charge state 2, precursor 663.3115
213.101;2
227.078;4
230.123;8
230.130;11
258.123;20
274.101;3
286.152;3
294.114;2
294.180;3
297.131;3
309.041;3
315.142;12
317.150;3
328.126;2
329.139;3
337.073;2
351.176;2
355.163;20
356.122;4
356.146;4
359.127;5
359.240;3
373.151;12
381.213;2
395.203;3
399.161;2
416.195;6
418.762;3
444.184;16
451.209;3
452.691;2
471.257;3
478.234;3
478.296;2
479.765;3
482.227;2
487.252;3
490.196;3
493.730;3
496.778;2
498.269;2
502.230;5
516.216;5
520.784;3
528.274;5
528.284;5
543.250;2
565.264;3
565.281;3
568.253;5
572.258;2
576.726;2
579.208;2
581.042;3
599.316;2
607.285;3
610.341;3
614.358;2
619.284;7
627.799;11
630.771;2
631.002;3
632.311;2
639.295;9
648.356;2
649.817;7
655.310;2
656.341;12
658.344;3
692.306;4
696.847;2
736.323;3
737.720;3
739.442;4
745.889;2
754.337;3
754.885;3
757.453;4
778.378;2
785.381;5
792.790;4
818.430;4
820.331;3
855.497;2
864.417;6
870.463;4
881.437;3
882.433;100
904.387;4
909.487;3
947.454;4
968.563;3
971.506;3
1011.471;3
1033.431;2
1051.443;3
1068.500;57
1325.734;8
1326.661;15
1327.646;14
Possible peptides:
1. AWGEPEQFSFK, secure
Theoretical neutral mass: 1324.6088 Da | Precursor error: -0.3 ppm | Intensity explained: 54% | Cleavages seen: 9 of 10 | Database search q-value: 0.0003 | Source protein: Acylamino-acid-releasing enzyme (CCNA_02065, A0A0H3C9P9) | Location: 434-444 | Protein's organism: Caulobacter vibrioides
Fragment assignments: {"a2": 230.130, "b2": 258.123, "y2": 294.180, "b3-H2O": 297.131, "b3": 315.142, "internal PEQ": 355.163, "internal EPE": 356.146, "internal WGE": 373.151, "y3": 381.213, "a4": 416.195, "b4": 444.184, "internal PEQF": 502.230, "y4": 528.284, "y10-NH3++": 619.284, "y10++": 627.799, "y5": 656.341, "internal PEQFSF": 736.323, "y6": 785.381, "y7-H2O": 864.417, "y7": 882.433, "y8": 1011.471, "y9": 1068.500}

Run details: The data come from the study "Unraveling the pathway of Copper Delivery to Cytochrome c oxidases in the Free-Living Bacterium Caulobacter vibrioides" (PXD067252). The sample was prepared from Caulobacter vibrioides NA1000. Sample conditions: strain: NA1000; material: whole cells. The peptides come from proteins digested with trypsin. The measurements were made on timsTOF Pro.